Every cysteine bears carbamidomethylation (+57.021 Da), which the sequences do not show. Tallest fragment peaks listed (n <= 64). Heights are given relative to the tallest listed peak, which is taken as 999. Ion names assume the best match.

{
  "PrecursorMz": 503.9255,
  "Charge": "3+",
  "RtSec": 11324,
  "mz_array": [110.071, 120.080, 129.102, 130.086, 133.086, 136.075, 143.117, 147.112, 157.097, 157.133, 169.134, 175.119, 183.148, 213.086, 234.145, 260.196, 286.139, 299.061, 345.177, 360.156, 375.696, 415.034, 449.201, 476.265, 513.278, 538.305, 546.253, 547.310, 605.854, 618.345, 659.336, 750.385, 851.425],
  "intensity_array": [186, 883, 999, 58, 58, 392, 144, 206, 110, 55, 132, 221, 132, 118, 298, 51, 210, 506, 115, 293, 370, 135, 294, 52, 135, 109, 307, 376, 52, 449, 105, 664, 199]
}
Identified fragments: y1 = 147.112 | y2 = 260.196 | y4 = 538.305 | y6 = 750.385 | y6++ = 375.696 | y7 = 851.425 | b2 = 157.097 | b3 = 286.139 | b4 = 449.201 | b5 = 546.253 | b6 = 659.336 | y1-NH3 = 130.086 | a2 = 129.102 | int PD = 213.086 | int PDF = 360.156 | imm F = 120.080 | imm Y = 136.075
Top candidate: VGEYPITPDFMLK
Conf.: near certain
Formula: C71H108N14O20S
Calculated monoisotopic mass: 1508.7585 Da
Precursor error: -2.5 ppm
Bonds covered: 9 of 12
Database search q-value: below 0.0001
Precursor neutral mass: 1508.755 Da
Order not shown by the fragments: V1-G2, P8-D9, F10-M11

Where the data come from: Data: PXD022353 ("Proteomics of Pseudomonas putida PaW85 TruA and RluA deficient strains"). Material from Pseudomonas putida KT2440 was analysed. Recorded for this sample: strain: PaW85 (KT2440 isogenic); material: whole cells; genotype: wild type; medium: M9 glucose + casamino acids; time: mid-log phase. Proteins were subjected to digestion with trypsin. Instrument | LTQ Orbitrap XL.